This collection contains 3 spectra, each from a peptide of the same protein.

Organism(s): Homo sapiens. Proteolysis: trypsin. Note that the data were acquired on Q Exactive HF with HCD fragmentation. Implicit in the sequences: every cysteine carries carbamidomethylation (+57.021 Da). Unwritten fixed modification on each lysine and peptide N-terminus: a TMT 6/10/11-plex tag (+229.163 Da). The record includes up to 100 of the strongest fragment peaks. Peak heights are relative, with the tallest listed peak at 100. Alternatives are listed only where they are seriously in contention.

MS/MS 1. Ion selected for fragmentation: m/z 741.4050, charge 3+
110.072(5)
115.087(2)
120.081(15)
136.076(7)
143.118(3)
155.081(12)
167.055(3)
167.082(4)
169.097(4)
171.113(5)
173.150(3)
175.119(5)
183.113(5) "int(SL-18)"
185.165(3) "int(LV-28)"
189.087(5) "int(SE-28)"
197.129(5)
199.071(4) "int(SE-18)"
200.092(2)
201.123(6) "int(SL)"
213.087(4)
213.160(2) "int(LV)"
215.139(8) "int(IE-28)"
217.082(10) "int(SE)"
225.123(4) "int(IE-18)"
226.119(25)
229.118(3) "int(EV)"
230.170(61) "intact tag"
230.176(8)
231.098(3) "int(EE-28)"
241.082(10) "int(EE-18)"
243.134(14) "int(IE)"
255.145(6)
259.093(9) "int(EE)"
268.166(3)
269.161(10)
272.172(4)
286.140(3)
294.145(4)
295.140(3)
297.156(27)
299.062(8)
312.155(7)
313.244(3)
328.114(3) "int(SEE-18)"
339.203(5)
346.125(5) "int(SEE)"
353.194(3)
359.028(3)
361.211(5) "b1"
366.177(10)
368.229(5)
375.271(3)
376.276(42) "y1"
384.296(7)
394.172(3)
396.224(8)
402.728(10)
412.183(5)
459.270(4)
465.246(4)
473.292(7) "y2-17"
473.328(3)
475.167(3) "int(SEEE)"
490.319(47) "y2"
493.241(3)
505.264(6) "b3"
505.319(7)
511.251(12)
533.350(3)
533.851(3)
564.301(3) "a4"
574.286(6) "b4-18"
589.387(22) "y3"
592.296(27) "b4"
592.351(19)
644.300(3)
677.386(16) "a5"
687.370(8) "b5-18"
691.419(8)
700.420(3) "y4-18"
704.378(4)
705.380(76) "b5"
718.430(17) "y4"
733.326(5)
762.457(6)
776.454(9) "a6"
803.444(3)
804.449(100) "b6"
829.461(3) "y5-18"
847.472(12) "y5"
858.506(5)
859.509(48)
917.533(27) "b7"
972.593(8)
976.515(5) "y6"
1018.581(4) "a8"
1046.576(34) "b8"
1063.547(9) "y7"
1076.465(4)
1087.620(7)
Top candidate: MGSSLVIEISEEEVNK
Certainty: confident, 99%

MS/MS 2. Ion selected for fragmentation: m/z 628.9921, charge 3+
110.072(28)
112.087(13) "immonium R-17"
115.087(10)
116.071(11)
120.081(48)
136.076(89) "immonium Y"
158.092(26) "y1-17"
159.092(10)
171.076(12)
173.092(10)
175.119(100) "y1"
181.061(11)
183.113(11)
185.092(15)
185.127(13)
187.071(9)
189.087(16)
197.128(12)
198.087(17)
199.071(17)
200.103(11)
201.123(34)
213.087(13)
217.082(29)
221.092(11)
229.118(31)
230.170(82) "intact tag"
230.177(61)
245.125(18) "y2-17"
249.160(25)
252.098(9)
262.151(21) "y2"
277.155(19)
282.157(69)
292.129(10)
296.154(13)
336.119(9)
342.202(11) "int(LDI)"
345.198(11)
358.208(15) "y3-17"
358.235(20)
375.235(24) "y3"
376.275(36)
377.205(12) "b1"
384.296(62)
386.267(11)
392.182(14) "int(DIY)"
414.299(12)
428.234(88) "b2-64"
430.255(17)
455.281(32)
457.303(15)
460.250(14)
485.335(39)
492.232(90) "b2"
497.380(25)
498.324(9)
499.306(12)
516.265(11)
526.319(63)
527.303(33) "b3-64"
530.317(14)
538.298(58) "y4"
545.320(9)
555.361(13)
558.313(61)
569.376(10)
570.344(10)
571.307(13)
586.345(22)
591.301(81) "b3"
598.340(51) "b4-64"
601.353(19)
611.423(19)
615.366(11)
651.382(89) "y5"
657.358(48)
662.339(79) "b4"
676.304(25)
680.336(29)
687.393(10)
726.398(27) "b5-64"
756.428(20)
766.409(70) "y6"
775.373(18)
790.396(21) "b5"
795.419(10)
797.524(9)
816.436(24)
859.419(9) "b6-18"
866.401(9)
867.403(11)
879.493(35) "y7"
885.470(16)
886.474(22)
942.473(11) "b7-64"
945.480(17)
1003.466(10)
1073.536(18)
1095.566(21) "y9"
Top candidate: M[Oxidation]DVAQSELDIYLSR
Certainty: confident, 99%

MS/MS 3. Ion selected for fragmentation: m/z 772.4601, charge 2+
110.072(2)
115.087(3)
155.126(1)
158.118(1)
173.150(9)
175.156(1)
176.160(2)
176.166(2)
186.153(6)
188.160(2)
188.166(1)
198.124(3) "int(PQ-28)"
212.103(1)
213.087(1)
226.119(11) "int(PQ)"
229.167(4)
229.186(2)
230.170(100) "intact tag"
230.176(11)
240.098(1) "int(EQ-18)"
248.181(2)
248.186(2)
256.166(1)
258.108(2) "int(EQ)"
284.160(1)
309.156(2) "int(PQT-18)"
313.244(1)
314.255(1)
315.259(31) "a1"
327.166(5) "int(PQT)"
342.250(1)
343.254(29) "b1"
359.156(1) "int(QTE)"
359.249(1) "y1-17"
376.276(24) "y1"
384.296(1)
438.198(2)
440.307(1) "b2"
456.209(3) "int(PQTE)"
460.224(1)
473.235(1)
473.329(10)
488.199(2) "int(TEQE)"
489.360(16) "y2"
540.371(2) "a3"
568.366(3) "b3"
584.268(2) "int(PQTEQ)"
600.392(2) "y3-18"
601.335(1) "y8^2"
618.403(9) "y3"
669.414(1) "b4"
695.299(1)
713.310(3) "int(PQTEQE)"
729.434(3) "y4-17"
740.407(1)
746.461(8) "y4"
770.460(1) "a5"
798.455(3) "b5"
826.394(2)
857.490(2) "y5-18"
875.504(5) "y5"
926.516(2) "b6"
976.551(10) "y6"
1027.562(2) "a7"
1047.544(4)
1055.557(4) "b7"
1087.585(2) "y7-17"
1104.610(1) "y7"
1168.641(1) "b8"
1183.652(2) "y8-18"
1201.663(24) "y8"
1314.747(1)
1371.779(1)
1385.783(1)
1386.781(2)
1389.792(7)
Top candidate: LPQTEQELK
Certainty: confident, 99%

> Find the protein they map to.
Structural maintenance of chromosomes protein 4 (SMC4, Q9NTJ3).

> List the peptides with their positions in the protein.
MDVAQSELDIYLSR (499-512), LPQTEQELK (548-556), MGSSLVIEISEEEVNK (763-778).

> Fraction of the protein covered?
Coverage = 39/1288 residues = 3%.